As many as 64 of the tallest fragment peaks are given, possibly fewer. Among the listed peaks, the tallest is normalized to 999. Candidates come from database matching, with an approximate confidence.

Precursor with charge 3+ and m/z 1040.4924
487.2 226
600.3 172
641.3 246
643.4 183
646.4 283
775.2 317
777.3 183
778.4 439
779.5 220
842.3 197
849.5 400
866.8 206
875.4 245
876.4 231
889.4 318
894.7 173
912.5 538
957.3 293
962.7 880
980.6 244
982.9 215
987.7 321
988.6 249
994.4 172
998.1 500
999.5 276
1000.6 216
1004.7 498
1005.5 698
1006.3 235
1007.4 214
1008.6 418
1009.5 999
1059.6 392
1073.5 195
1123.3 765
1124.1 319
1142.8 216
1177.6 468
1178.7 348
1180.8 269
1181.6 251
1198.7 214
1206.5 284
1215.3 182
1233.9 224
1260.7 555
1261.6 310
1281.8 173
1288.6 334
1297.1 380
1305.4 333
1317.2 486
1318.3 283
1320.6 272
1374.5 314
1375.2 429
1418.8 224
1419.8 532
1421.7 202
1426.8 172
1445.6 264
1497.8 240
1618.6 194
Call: AYHDLC[+57.0215]DGSANQLQQLQSQLAHQTEQK[+8.0142] 99%
Modifications: carbamidomethylation on C6 and a heavy SILAC label on K27
Calculated monoisotopic mass: 3118.4618 Da
Mass error: -2.1 ppm
Intensity explained: 32%
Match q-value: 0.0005
Protein match: Microtubule-actin cross-linking factor 1, isoforms 1/2/3/4/5 (MACF1, Q9UPN3)
Protein's organism: Homo sapiens
Annotated peaks:
487.2 226 b4
600.3 172 b5
641.3 246 y5
643.4 183 ?
646.4 283 ?
775.2 317 ?
777.3 183 ?
778.4 439 y6
779.5 220 y6+i
842.3 197 ?
849.5 400 y7
866.8 206 ?
875.4 245 b7
876.4 231 ?
889.4 318 ?
894.7 173 y15²⁺
912.5 538 ?
957.3 293 ?
962.7 880 y8 or y25³⁺
980.6 244 ?
982.9 215 ?
987.7 321 ?
988.6 249 ?
994.4 172 ?
998.1 500 ?
999.5 276 ?
1000.6 216 ?
1004.7 498 ?
1005.5 698 ?
1006.3 235 ?
1007.4 214 ?
1008.6 418 ?
1009.5 999 ?
1059.6 392 ?
1073.5 195 ?
1123.3 765 y20²⁺
1124.1 319 ?
1142.8 216 ?
1177.6 468 y10
1178.7 348 y10+i
1180.8 269 y21²⁺
1181.6 251 ?
1198.7 214 ?
1206.5 284 ?
1215.3 182 ?
1233.9 224 ?
1260.7 555 y22²⁺
1261.6 310 ?
1281.8 173 ?
1288.6 334 ?
1297.1 380 ?
1305.4 333 ?
1317.2 486 y23²⁺
1318.3 283 ?
1320.6 272 ?
1374.5 314 y24²⁺
1375.2 429 ?
1418.8 224 y12
1419.8 532 ?
1421.7 202 ?
1426.8 172 ?
1445.6 264 b13
1497.8 240 ?
1618.6 194 ?

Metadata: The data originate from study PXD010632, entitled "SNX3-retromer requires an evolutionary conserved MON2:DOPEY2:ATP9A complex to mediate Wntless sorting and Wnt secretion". The analysed material came from Homo sapiens. Recorded for this sample: strain: RPE-1; material: cell lysate; extract: GFP nanotrap immunoprecipitation; silac channels: GFP (light), GFP-SNX3 (medium), GFP-SNX12 (heavy). The digest was prepared with trypsin. Spectra were acquired by CID fragmentation; the instrument was LTQ Orbitrap Velos. Fragment tolerance: 0.5 m/z.